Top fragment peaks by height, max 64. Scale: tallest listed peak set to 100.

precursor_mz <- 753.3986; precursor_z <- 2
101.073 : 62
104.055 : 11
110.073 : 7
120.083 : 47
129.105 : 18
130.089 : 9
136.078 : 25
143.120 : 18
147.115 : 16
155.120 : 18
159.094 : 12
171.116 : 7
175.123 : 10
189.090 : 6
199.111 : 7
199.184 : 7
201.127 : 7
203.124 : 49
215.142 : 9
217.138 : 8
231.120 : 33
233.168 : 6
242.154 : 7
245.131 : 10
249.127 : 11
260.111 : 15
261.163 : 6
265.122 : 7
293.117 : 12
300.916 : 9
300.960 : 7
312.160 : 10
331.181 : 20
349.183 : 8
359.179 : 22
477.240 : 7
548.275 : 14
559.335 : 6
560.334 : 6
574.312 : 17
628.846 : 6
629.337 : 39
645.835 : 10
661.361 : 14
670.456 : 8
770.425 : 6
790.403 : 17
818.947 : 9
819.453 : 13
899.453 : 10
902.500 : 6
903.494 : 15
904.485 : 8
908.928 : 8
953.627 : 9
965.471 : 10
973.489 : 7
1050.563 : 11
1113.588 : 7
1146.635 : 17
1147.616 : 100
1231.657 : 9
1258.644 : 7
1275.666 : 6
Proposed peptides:
* VMQPFLQ[+0.9840]LAQSDK [firm]
Chemical formula: C67H108N16O21S
Theoretical neutral mass: 1504.7596 Da
Explained intensity: 62%
Annotation:
147.12	y1
477.24	y4
548.28	y5
661.36	y6
331.18	y6^2
790.40	y7
903.49	y8
1050.56	y9
1147.62	y10
574.31	y10^2
1275.67	y11
231.12	b2
359.18	b3
129.11	y1-H2O
130.09	y1-NH3
1258.64	y11-NH3
629.34	y11-H2O^2
203.12	a2
217.14	internal-PF-CO
233.17	internal-FL-CO
245.13	internal-PF
260.11	internal-MQ
261.16	internal-FL
101.07	imm Q
104.06	imm M
120.08	imm F

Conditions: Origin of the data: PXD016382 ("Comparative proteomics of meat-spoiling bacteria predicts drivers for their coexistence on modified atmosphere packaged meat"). Conditions of this sample: material: bacterial cells; medium: meat simulation medium; time: exponential growth phase. The protein sample was treated with trypsin for digestion. Data were collected with HCD fragmentation on Q Exactive HF-X.